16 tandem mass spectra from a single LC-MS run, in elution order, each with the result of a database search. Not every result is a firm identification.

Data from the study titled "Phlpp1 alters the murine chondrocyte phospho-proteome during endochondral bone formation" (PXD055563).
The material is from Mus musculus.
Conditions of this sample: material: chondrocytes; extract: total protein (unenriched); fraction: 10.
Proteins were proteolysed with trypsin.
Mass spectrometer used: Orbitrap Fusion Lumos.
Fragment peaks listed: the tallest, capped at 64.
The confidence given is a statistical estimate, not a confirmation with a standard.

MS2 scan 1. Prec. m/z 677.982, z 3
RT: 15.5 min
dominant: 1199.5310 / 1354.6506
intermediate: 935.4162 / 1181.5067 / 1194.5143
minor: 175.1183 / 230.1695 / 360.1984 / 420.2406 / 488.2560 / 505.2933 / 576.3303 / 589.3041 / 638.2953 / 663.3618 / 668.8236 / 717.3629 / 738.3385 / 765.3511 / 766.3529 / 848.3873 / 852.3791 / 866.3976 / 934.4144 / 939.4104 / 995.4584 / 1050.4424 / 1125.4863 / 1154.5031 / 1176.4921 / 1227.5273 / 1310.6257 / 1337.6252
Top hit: [+304.2071]-EAASSNNNSNSNSSTSR selected as M+1 (confidence 0.90)
PTMs: a TMTpro tag on the N-terminus | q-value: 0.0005 | From protein: AF4/FMR2 family member 3 (Aff3, P51827) | Stretches of unproven order: E1-A2, S5-N8, S11-S16
Assigned peaks:
  175.1183 y1
  738.3385 y7
  852.3791 y8
  939.4104 y9
  505.2933 b2
  576.3303 b3
  663.3618 b4

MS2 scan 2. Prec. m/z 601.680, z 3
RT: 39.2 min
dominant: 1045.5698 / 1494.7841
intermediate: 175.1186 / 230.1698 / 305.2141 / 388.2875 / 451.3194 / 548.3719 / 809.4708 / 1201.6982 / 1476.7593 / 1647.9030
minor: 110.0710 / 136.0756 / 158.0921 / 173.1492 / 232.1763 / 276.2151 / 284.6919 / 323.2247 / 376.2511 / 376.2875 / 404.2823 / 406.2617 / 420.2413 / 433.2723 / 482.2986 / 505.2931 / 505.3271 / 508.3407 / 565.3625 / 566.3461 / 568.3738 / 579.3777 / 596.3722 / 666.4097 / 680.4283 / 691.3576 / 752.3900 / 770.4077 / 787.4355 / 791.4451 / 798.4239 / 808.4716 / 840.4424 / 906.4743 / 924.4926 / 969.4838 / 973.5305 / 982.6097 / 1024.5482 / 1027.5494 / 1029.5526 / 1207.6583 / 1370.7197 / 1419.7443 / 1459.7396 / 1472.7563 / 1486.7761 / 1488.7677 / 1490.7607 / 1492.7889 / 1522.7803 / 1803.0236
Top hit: K[+304.2071]YEDEINK[+304.2071]R (confidence 0.75)
Assigned peaks:
  175.1186 y1
  482.2986 y5^2
  1207.6583 y7
  1370.7197 y8
  596.3722 b2
  840.4424 b4
  969.4838 b5
  158.0921 y1-17
  568.3738 a2
  1803.0236 parent
  136.0756 Y immonium
  305.2141 whole tag

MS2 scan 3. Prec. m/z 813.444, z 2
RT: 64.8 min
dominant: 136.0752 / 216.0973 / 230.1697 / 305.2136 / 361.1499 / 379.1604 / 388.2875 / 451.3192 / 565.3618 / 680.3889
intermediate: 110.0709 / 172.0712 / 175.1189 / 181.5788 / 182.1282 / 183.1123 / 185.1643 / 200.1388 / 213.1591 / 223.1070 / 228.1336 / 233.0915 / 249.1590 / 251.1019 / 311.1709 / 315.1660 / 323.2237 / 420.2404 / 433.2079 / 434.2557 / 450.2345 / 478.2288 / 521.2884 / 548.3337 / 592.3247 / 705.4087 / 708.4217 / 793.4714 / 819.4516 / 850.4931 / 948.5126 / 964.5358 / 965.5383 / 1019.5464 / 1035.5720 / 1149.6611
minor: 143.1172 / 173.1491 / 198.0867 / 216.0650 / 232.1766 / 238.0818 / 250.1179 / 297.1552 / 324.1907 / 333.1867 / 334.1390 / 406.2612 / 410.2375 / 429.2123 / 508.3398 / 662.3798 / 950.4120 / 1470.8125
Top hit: YSQVLANGLDNK[+304.2071] (confidence 0.99)
PTMs: a TMTpro tag on K12 | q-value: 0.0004 | Stretches of unproven order: Y1-S2
Assigned peaks:
  451.3192 y1
  565.3618 y2
  680.3889 y3
  793.4714 y4
  850.4931 y5
  964.5358 y6
  1035.5720 y7
  251.1019 b2
  379.1604 b3
  478.2288 b4
  548.3337 y2-17
  662.3798 y3-18
  233.0915 b2-18
  361.1499 b3-18
  223.1070 a2
  450.2345 a4
  172.0712 internal NG
  185.1643 internal VL-28
  198.0867 internal SQ-18
  200.1388 internal QV-28
  213.1591 internal VL
  216.0973 internal SQ
  228.1336 internal QV
  297.1552 internal SQV-18
  315.1660 internal SQV
  136.0752 Y immonium
  305.2136 whole tag

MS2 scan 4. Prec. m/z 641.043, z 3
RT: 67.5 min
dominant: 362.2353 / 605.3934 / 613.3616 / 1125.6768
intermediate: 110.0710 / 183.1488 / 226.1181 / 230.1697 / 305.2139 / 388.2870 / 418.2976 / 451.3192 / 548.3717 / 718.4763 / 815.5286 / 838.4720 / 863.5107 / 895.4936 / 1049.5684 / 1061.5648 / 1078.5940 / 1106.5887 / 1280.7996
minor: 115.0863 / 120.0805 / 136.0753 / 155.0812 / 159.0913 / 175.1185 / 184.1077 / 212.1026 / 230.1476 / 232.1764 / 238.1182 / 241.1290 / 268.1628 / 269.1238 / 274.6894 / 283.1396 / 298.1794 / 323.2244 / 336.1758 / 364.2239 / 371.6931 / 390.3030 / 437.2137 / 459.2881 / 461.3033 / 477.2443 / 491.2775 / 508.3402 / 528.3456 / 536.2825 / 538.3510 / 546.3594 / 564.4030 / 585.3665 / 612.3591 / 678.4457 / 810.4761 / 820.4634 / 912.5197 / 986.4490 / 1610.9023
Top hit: [+304.2071]-GPPGPQGAT[-18.0106]GPLGPK[+304.2071] (confidence 0.85)
PTMs: a TMTpro tag on the N-terminus, dehydration on T9 and a TMTpro tag on K15 | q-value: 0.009 | From protein: Collagen alpha-1(II) chain (Col2a1, P28481) | Stretches of unproven order: P3-G4, P5-Q6, A8-T9
Assigned peaks:
  451.3192 y1
  548.3717 y2
  274.6894 y2^2
  605.3934 y3
  718.4763 y4
  815.5286 y5
  362.2353 b1
  459.2881 b2
  613.3616 b4
  838.4720 b6
  895.4936 b7
  1049.5684 b9
  1106.5887 b10
  820.4634 b6-18
  528.3456 a3
  585.3665 a4
  810.4761 a6
  1078.5940 a10
  155.0812 internal PG
  212.1026 internal GAT[-18.0106]
  226.1181 internal PQ
  238.1182 internal T[-18.0106]GP
  268.1628 internal GPL
  269.1238 internal GAT[-18.0106]G
  283.1396 internal GPQ
  437.2137 internal PGPQG
  477.2443 internal PPGPQ
  305.2139 whole tag

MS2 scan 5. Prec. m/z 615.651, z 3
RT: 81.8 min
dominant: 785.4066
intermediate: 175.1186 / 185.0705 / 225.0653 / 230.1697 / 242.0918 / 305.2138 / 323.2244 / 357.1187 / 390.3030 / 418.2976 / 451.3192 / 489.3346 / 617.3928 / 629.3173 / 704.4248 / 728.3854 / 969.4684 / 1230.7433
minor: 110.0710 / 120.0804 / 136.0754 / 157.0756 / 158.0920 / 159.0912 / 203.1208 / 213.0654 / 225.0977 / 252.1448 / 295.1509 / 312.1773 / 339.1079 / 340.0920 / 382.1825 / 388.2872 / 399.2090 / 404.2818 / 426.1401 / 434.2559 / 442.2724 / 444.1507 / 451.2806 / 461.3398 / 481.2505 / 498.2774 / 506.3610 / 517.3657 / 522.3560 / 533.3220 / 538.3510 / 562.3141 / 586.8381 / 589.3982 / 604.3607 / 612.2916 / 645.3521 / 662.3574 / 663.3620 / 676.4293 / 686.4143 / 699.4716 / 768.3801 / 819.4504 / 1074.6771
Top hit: [+304.2071]-LAQSN[-17.0265]GW[+15.9949]GVMVSHR (confidence 0.75)
Assigned peaks:
  175.1186 y1
  312.1773 y2
  399.2090 y3
  498.2774 y4
  629.3173 y5
  728.3854 y6
  785.4066 y7
  418.2976 b1
  489.3346 b2
  617.3928 b3
  704.4248 b4
  158.0920 y1-17
  295.1509 y2-17
  382.1825 y3-17
  481.2505 y4-17
  612.2916 y5-17
  768.3801 y7-17
  969.4684 y8-18
  686.4143 b4-18
  390.3030 a1
  461.3398 a2
  589.3982 a3
  676.4293 a4
  225.0977 internal SH
  357.1187 internal N[-17.0265]GW[+15.9949]
  444.1507 internal SN[-17.0265]GW[+15.9949]
  110.0710 H immonium
  159.0912 W immonium
  305.2138 whole tag

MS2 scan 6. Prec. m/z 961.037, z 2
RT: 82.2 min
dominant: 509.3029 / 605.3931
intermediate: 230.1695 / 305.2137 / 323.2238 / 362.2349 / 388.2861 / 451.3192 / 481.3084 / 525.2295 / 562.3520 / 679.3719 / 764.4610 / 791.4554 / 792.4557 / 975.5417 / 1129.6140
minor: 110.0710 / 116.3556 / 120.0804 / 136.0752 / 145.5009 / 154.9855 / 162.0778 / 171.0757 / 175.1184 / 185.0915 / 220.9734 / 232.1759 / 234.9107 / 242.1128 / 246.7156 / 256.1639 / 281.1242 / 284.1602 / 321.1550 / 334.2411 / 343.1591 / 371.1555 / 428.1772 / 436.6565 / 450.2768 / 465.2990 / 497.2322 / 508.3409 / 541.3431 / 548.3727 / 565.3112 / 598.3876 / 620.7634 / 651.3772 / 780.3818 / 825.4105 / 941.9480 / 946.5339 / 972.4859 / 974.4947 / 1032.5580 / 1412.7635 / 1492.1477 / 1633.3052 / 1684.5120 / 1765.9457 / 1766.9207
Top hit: [+304.2071]-GFP[+15.9949]GLPGPSGEPGK[+304.2071] (confidence 0.75)
Assigned peaks:
  451.3192 y1
  508.3409 y2
  605.3931 y3
  791.4554 y5
  975.5417 y7
  1032.5580 y8
  1129.6140 y9
  565.3112 y9^2
  1412.7635 y12
  362.2349 b1
  509.3029 b2
  679.3719 b4
  792.4557 b5
  946.5339 b7
  334.2411 a1
  481.3084 a2
  651.3772 a4
  764.4610 a5
  171.0757 internal P[+15.9949]G
  185.0915 internal PS
  242.1128 internal GPS
  284.1602 internal P[+15.9949]GL
  371.1555 internal PSGE
  525.2295 internal PGPSGE
  120.0804 F immonium
  305.2137 whole tag

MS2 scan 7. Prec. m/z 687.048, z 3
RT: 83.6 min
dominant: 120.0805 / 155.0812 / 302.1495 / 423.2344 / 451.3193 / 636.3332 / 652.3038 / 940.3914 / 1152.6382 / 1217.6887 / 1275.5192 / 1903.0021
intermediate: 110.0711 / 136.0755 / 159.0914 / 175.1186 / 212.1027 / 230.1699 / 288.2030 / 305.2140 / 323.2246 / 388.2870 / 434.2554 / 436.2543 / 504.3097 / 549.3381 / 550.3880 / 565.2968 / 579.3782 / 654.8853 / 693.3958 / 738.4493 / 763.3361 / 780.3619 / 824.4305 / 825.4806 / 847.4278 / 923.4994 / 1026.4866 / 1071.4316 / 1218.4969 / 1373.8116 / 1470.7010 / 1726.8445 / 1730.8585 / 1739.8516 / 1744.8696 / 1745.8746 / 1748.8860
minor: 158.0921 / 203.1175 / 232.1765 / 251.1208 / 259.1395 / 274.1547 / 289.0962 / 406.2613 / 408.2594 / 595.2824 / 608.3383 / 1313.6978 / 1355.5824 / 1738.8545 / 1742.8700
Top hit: [+304.2071]-GAAIEALNDGELQK[+304.2071] + a sodium ion in place of a proton (+21.982 Da) (site open) (confidence 0.25)
Assigned peaks:
  451.3193 y1
  579.3782 y2
  565.2968 y7^2
  1313.6978 y9
  504.3097 b3
  305.2140 whole tag

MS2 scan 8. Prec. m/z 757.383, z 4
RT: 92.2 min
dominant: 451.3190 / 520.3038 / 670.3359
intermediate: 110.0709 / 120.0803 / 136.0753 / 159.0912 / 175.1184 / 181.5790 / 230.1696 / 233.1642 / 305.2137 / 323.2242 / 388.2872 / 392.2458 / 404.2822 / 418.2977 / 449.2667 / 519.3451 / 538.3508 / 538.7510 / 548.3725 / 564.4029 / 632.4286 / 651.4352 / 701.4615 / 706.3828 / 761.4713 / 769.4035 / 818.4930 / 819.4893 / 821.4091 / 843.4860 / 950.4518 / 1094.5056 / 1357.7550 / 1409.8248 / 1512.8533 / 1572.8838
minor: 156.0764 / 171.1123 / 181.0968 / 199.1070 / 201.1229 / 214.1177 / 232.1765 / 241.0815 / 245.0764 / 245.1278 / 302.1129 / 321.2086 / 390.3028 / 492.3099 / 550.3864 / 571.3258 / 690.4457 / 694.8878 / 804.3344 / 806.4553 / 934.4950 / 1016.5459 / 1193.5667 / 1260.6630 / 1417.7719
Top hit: [+304.2071]-SYDVPPPPMEPDHPFYSN[+0.9840]ISK[+304.2071] (confidence 0.85)
PTMs: a TMTpro tag on the N-terminus, deamidation on N18 and a TMTpro tag on K21 | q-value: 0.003 | From protein: Phosphoglycerate mutase 1 (Pgam1, Q9DBJ1) | Stretches of unproven order: Y2-D3, P5-N18
Assigned peaks:
  451.3190 y1
  538.3508 y2
  651.4352 y3
  392.2458 b1
  670.3359 b3
  769.4035 b4
  110.0709 H immonium
  120.0803 F immonium
  136.0753 Y immonium
  305.2137 whole tag

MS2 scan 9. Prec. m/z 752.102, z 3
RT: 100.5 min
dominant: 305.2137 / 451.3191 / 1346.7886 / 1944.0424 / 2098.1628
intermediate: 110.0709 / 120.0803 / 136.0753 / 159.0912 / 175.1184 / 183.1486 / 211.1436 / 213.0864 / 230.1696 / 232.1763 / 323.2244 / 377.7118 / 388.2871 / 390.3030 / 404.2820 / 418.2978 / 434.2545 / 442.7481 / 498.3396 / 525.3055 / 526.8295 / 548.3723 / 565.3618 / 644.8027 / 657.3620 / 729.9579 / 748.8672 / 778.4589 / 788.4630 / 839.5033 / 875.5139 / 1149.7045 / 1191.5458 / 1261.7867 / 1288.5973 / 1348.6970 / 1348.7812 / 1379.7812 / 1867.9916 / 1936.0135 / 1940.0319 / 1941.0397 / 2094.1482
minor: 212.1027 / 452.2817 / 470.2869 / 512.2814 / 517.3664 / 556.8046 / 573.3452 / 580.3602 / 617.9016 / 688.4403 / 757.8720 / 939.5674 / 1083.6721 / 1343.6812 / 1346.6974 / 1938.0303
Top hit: no peptide assigned

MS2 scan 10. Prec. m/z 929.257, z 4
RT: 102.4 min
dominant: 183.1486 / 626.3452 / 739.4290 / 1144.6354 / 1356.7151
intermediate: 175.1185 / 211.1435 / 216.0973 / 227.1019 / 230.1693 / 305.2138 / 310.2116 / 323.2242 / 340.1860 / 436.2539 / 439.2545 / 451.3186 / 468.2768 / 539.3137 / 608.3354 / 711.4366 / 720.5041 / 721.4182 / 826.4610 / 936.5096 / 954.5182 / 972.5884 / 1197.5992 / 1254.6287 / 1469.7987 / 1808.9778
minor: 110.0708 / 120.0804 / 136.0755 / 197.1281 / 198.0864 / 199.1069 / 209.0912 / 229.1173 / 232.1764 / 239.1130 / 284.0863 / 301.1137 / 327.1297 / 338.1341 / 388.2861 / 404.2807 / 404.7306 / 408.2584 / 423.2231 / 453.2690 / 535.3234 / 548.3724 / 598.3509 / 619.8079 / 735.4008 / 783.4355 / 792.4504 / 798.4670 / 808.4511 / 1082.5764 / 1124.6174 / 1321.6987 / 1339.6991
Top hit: [+304.2071]-YASIC[+57.0215]QQNGIVPIVEPGILPDGDHDLK[+304.2071]R selected as M+1 (confidence 0.85)
PTMs: a TMTpro tag on the N-terminus, carbamidomethylation on C5 and a TMTpro tag on K27 | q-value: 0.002 | From protein: Fructose-bisphosphate aldolase (Aldoa, Q6NY00) | Stretches of unproven order: C5-I18, P20-D21, G22-D23, H24-D25, L26-K27
Assigned peaks:
  175.1185 y1
  720.5041 y3
  972.5884 y5
  1144.6354 y7
  1356.7151 y9
  1469.7987 y10
  735.4008 y10^2
  1082.5764 y27^3
  468.2768 b1
  539.3137 b2
  626.3452 b3
  739.4290 b4
  1339.6991 y9-17
  783.4355 y11-17^2
  608.3354 b3-18
  721.4182 b4-18
  598.3509 a3
  711.4366 a4
  183.1486 internal PI-28
  197.1281 internal VP
  199.1069 internal EP-28
  209.0912 internal EP-18
  211.1435 internal PI
  227.1019 internal EP
  229.1173 internal VE
  310.2116 internal IVP
  439.2545 internal PIVE
  110.0708 H immonium
  136.0755 Y immonium
  305.2138 whole tag

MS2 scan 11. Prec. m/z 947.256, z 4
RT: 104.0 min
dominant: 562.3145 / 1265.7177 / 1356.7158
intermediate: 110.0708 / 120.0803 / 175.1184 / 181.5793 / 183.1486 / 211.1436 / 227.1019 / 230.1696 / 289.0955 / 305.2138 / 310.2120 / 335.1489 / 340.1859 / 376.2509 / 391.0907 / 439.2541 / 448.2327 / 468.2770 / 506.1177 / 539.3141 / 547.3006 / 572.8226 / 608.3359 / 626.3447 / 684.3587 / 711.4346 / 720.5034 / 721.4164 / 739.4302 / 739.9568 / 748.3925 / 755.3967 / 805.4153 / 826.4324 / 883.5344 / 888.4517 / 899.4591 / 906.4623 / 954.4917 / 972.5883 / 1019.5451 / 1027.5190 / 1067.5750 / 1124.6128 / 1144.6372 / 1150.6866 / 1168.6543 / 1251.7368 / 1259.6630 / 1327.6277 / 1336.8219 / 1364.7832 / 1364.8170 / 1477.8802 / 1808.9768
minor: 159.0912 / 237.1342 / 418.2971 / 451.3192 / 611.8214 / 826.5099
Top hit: [+304.2071]-YASIC[+57.0215]QQN[+0.9840]GIVPIVEPEILPDGDHDLK[+304.2071]R (confidence 0.98)
PTMs: a TMTpro tag on the N-terminus, carbamidomethylation on C5, deamidation on N8 and a TMTpro tag on K27 | Stretches of unproven order: Q7-G9, I10-E15, P16-L19, G22-D23, H24-D25, L26-K27
Assigned peaks:
  175.1184 y1
  720.5034 y3
  972.5883 y5
  1144.6372 y7
  572.8226 y7^2
  1259.6630 y8
  1356.7158 y9
  1808.9768 y13
  468.2770 b1
  539.3141 b2
  626.3447 b3
  739.4302 b4
  899.4591 b5
  1027.5190 b6
  1327.6277 b9
  608.3359 b3-18
  721.4164 b4-18
  711.4346 a4
  310.2120 internal IVP
  340.1859 internal PEI
  439.2541 internal PIVE
  110.0708 H immonium
  305.2138 whole tag

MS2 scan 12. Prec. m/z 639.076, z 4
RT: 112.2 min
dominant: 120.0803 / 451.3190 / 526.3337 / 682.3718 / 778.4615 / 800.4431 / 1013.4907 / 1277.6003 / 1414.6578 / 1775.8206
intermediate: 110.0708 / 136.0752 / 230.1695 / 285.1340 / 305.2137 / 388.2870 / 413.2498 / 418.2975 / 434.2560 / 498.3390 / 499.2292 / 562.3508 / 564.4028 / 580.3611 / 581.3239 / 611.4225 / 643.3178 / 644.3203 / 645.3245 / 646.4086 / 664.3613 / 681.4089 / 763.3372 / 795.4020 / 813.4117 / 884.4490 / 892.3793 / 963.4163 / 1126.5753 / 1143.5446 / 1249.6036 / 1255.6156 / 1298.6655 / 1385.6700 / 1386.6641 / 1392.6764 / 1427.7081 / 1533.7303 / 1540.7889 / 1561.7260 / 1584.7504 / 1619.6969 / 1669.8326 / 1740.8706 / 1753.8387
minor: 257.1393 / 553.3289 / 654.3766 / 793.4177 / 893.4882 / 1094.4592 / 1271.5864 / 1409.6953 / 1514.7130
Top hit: not identified

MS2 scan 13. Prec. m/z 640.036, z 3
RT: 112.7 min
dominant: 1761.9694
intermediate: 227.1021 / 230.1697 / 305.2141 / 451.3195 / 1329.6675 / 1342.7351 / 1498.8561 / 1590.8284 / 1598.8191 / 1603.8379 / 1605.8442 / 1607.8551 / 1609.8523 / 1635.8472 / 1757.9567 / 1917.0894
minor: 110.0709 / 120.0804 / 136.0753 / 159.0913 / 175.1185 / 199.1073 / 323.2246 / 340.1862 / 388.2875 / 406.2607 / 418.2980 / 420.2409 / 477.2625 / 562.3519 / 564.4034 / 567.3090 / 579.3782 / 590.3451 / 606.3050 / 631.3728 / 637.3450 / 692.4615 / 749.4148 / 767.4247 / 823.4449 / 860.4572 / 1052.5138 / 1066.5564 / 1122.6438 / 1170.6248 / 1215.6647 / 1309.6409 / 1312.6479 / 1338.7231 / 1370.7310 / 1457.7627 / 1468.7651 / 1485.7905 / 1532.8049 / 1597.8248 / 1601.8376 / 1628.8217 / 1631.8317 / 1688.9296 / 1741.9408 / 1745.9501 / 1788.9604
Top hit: [+304.2071]-DGIILC[+57.0215]ELINK[+304.2071] with a sodium ion in place of a proton (+21.982 Da); the site is not settled (confidence 0.30)
Assigned peaks:
  451.3195 y1
  1215.6647 y7
  1498.8561 y10
  420.2409 b1
  477.2625 b2
  590.3451 b3
  562.3519 a3
  305.2141 whole tag

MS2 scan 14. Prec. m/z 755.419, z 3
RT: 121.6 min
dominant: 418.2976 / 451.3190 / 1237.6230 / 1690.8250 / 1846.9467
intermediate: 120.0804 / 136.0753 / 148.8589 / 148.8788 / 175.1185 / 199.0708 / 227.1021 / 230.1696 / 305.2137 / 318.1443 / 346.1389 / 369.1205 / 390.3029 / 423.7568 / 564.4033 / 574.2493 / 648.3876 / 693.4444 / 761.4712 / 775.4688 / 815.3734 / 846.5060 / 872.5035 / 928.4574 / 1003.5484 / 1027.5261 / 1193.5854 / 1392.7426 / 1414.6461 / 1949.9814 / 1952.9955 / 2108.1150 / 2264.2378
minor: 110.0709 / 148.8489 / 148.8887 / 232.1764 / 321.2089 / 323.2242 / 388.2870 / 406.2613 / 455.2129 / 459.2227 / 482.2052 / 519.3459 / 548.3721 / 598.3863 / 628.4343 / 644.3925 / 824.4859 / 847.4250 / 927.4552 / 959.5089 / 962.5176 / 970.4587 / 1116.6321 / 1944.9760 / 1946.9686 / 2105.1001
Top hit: no reliable match

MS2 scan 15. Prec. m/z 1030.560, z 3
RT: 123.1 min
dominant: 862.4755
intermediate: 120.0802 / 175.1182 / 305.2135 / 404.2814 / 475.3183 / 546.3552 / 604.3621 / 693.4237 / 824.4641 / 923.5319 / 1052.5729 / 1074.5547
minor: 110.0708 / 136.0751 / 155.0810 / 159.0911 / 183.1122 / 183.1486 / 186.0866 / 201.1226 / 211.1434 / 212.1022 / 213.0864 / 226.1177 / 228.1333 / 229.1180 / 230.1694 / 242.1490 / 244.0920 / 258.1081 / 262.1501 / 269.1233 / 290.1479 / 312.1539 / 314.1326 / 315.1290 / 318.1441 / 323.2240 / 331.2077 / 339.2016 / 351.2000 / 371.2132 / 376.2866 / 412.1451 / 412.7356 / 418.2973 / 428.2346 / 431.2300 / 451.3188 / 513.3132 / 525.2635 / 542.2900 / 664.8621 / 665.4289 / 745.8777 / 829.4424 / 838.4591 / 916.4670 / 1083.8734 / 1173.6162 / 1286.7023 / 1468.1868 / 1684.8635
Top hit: [+304.2071]-VAAFMVEPIQGEAGVIVPDPGYLTGVR (confidence 0.99)
PTMs: a TMTpro tag on the N-terminus | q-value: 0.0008 | From protein: Ornithine aminotransferase, mitochondrial (Oat, P29758) | Stretches of unproven order: P8-V15, P18-D19, P20-T24, G25-V26
Assigned peaks:
  175.1182 y1
  331.2077 y3
  862.4755 y8
  1074.5547 y10
  1173.6162 y11
  1286.7023 y12
  404.2814 b1
  475.3183 b2
  546.3552 b3
  693.4237 b4
  824.4641 b5
  923.5319 b6
  1052.5729 b7
  376.2866 a1
  665.4289 a4
  155.0810 internal PG
  183.1486 internal PI-28
  186.0866 internal QG
  201.1226 internal VE-28
  211.1434 internal PI
  213.0864 internal PD
  228.1333 internal AGV
  229.1180 internal VE
  242.1490 internal IQ
  258.1081 internal GEA
  290.1479 internal AAF
  312.1539 internal VPD
  315.1290 internal QGE
  318.1441 internal PGY
  339.2016 internal PIQ
  431.2300 internal PGYL
  525.2635 internal PIQGE
  120.0802 F immonium
  136.0751 Y immonium
  305.2135 whole tag

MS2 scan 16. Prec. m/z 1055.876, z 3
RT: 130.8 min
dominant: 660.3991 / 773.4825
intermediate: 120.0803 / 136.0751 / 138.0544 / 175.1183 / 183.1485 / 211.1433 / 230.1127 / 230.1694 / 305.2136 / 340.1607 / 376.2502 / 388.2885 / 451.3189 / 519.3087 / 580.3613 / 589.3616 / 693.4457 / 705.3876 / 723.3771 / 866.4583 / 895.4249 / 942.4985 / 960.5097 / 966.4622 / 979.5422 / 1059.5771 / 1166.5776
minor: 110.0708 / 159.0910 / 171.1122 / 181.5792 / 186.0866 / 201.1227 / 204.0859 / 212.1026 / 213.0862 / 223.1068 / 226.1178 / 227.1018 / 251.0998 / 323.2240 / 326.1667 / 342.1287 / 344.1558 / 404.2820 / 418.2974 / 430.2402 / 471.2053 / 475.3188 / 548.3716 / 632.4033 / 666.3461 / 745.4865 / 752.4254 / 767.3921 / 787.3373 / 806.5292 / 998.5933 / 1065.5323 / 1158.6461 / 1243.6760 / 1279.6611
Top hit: [+304.2071]-GQVGGEINVEMDAAP[+15.9949]GVDLSRILSEMR selected as M+2 (confidence 0.40); [+304.2071]-GQVGGEINVEMDAAPGVDLSRILSEM[+15.9949]R selected as M+2 (confidence 0.15); [+304.2071]-GQVGGEINVEM[+15.9949]DAAPGVDLSRILSEMR selected as M+2 (confidence 0.05)
Assigned peaks for the leading candidate:
  175.1183 y1
  1166.5776 y21^2
  589.3616 b3
  1059.5771 b8
  1158.6461 b9
  305.2136 whole tag